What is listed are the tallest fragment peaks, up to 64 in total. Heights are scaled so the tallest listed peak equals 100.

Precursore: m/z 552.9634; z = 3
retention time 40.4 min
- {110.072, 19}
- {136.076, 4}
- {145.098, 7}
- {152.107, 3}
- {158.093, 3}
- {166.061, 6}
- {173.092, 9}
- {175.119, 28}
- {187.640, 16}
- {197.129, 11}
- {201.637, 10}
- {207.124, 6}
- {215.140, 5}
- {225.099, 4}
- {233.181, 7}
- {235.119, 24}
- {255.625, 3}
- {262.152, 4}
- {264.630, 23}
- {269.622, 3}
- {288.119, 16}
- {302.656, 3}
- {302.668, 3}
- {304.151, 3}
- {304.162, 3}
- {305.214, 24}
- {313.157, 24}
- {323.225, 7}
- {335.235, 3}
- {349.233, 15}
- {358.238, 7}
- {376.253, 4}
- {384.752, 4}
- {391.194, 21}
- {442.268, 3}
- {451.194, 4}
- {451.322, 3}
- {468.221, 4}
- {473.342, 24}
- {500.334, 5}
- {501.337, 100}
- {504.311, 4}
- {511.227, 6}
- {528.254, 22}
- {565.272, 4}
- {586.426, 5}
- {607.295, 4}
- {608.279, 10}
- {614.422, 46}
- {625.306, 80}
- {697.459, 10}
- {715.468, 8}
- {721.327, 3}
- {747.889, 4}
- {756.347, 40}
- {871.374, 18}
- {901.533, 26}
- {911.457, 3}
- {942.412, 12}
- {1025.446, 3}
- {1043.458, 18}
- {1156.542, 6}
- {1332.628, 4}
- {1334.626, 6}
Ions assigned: 175.12 y1; 304.16 y2; 391.19 y3; 528.25 y4; 264.63 y4 2+; 625.31 y5; 313.16 y5 2+; 756.35 y6; 871.37 y7; 942.41 y8; 1043.46 y9; 1156.54 y10; 501.34 b2; 614.42 b3; 715.47 b4; 901.53 b6; 158.09 y1-NH3; 511.23 y4-NH3; 255.63 y4-H2O 2+; 607.30 y5-H2O; 608.28 y5-NH3; 304.15 y5-H2O 2+; 1025.45 y9-H2O; 697.46 b4-H2O; 473.34 a2; 586.43 a3; 145.10 TA-CO internal; 173.09 TA internal; 197.13 LT-H2O internal; 207.12 PH-CO internal; 215.14 LT internal; 225.10 HS internal; 235.12 PH internal; 288.12 TAD internal; 451.19 PHSE internal; 110.07 immonium H; 305.21 intact tag
Best candidate: (+304.21)-PVLTADMPHSER
Assignment confidence: 99%
Formula: C65[13C]7H118N18[15N]2O22S; Calculated mass: 1655.8626 Da; Precursor mass error: +3.5 ppm; Intensity explained: 83%; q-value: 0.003; Protein match: A-kinase anchor protein 12 (Akap12, Q9WTQ5); Residues: 1334-1345; Order taken from the database: P1-V2

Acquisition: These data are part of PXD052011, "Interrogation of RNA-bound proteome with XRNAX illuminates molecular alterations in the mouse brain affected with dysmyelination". Sample species: Mus musculus. Sample details: material: whole brain. Digestion: trypsin. The instrument was Q Exactive HF-X, and the fragmentation method was HCD.